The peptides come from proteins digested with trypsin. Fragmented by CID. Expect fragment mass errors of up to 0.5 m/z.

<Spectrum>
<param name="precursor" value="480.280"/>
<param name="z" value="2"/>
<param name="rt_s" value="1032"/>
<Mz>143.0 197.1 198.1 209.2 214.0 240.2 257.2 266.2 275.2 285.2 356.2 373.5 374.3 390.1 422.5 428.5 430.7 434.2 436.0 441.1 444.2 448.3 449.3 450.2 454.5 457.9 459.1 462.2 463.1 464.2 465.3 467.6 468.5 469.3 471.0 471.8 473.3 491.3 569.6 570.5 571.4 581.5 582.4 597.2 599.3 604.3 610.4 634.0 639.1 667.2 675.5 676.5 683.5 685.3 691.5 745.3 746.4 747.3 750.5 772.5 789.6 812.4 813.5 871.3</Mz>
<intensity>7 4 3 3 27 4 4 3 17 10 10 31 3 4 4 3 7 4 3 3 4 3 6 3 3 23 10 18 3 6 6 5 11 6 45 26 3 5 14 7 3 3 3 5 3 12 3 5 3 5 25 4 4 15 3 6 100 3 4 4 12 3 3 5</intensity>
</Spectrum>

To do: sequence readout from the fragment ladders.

With a charge of 2+, the precursor at m/z 480.280 amounts to 958.545 Da as a neutral molecule.

Here is the y series, read from the C-terminus and starting from water plus a proton (19.018):
y2 275.2: +256.2 = a gap consistent with K/Q + K/Q
y4 491.3: +216.1 = possibly D + T, or E + S
y5 604.3: +113.0 = L/I
y6 675.5: +71.2 = A
y7 789.6: +114.1 = N
From the last y ion to the intact peptide (MH+): 170.0 = L/I with the terminal +57.02

From a start of one proton (1.007), the b ions read from the N-terminal end:
b2 285.2: +284.2 = possibly F + H, or H + M(+15.99), or K/Q + R
b3 356.2: +71.0 = A
b4 469.3: +113.1 = L/I
b6 685.3: +216.0 = possibly D + T, or E + S
b7 813.5: +128.2 = K/Q
From the end of the b ladder to the whole peptide (MH+, less water): 128.0 = K/Q

From these steps alone: [+57.0215]-LNAL<216.0>(K/Q)(K/Q). Mass does not tell L from I, so L stands for either.

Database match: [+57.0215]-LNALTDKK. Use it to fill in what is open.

216.0 = TD (calculated 216.075)
Calculated mass 958.545 Da; observed 958.545 Da.

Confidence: highly likely
Peak assignments: 275.2 (y2) | 491.3 (y4) | 604.3 (y5) | 675.5 (y6) | 789.6 (y7) | 285.2 (b2) | 356.2 (b3) | 469.3 (b4) | 685.3 (b6) | 813.5 (b7) | 473.3 (y4-H2O) | 772.5 (y7-NH3) | 471.0 (precursor-H2O²⁺) | 676.5 (y6+i)